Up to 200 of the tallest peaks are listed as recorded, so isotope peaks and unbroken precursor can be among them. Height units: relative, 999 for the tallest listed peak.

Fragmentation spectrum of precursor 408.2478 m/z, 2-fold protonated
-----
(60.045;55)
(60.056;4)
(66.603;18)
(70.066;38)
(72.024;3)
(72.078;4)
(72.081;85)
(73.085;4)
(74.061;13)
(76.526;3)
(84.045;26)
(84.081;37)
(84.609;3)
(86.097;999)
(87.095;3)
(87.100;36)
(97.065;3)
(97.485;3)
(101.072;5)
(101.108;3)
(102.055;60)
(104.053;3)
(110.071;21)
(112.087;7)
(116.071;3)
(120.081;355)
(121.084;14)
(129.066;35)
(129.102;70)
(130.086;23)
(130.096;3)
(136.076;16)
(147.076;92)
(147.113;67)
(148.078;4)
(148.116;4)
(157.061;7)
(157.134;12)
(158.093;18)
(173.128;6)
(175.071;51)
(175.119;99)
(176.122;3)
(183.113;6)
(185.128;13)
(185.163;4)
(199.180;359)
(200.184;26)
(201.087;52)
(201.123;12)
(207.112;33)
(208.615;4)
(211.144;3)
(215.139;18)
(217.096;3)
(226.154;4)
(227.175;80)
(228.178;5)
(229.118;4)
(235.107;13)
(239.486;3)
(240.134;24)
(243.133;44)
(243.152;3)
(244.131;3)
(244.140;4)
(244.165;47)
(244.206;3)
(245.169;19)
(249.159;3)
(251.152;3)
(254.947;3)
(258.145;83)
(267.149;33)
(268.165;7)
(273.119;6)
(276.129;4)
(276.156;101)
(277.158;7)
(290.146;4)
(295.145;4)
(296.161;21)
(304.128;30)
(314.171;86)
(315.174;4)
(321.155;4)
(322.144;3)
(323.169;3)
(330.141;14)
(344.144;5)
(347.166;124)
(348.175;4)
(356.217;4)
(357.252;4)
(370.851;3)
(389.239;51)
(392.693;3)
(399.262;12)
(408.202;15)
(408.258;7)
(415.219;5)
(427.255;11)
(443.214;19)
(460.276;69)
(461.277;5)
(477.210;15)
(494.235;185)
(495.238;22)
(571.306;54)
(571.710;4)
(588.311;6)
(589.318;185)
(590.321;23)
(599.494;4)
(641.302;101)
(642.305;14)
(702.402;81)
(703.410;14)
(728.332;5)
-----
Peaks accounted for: [(147.11, "y1"), (276.16, "y2"), (389.24, "y3"), (460.28, "y4"), (589.32, "y5"), (702.40, "y6"), (227.18, "b2"), (356.22, "b3"), (427.26, "b4"), (129.10, "y1-H2O"), (130.09, "y1-NH3"), (258.15, "y2-H2O"), (571.31, "y5-H2O"), (199.18, "a2"), (399.26, "a4"), (157.13, "AI-CO internal"), (185.13, "AI internal"), (201.09, "EA internal"), (215.14, "LE-CO internal"), (243.13, "LE internal"), (296.16, "LEA-H2O internal"), (314.17, "LEA internal"), (443.21, "EAIE internal"), (84.05, "immonium E-H2O"), (84.08, "immonium K-NH3"), (86.10, "immonium L/I"), (101.11, "immonium K"), (102.06, "immonium E"), (87.10, "immonium L/I 13C"), (148.12, "y1 13C"), (200.18, "a2 13C"), (228.18, "b2 13C"), (244.14, "LE internal 13C"), (277.16, "y2 13C"), (315.17, "LEA internal 13C"), (461.28, "y4 13C"), (590.32, "y5 13C"), (703.41, "y6 13C")]
What it could be:
  LLEAIEK - high, 90%
  LLEALEK - very low, 10%
These differ only by I and L, which have the same mass.
Mods: none
Elemental formula: C37H66N8O12
Share of listed intensity explained: 60%
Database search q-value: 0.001
Observed mass: 814.481 Da
Order not shown by the fragments: none

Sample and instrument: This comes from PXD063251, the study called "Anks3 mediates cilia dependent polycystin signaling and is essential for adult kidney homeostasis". The sample was obtained from Mus musculus. Conditions of this sample: strain: Pkd1 flox/flox; Pax8rtTA; TetOCre; material: primary kidney cell culture; extract: anti-Anks3 immunoprecipitate, 75 kDa gel band. Digestion protease: trypsin. Instrument used: Q Exactive Plus.